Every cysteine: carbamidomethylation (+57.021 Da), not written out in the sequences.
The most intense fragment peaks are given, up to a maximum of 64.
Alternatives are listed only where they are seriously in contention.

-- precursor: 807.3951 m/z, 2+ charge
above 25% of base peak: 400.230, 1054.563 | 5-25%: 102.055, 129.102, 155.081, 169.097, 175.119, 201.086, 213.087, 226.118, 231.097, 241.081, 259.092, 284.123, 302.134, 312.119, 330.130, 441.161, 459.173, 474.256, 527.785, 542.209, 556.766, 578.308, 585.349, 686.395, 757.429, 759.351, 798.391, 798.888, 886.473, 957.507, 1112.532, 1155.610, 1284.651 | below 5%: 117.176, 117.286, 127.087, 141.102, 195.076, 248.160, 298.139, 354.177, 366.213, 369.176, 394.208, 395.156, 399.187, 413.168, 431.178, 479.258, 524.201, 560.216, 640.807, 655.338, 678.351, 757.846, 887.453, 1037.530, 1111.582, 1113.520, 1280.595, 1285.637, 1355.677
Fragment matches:
175.119  y1+ +R
400.230  y3+ +PQ
585.349  y5+ +GK
686.395  y6+ +T
757.429  y7+ +A
886.473  y8+ +E
957.507  y9+ +A
479.258  y9++
1054.563  y10+ +P
527.785  y10++
1155.610  y11+ +T
578.308  y11++
1284.651  y12+ +E
1355.677  y13+ +A
678.351  y13++
259.092  b2+ +EE
330.130  b3+ +A
459.173  b4+ +E
560.216  b5+ +T
1037.530  y10-NH3+
241.081  b2-H2O+
312.119  b3-H2O+
441.161  b4-H2O+
542.209  b5-H2O+
102.055  a1+
231.097  a2+
302.134  a3+
431.178  a4+
798.391  precursor-H2O++
141.102  int. PA-CO
169.097  int. PA
201.086  int. EA
226.118  int. PQ
298.139  int. PAE
369.176  int. PAEA
399.187  int. AETP
798.888  precursor-H2O++ M+1
Potential peptides:
1. EEAETPAEATGKPQR - confident, 99%
PTMs: none; Elemental formula: C66H108N20O27; Precursor error: +3.9 ppm; Share of listed intensity explained: 79%; Bond coverage: 11 of 14; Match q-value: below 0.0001; Protein: Protein KRI1 homolog (KRI1, Q8N9T8); Protein's organism: Homo sapiens; Neutral mass: 1612.776 Da

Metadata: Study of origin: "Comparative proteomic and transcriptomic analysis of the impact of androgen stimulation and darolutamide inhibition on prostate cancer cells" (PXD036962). Organism(s): Homo sapiens. Conditions of this sample: strain: VCaP; material: prostate cancer cell line. The digest was prepared with trypsin. Note that the data were acquired on Q Exactive Plus with HCD fragmentation.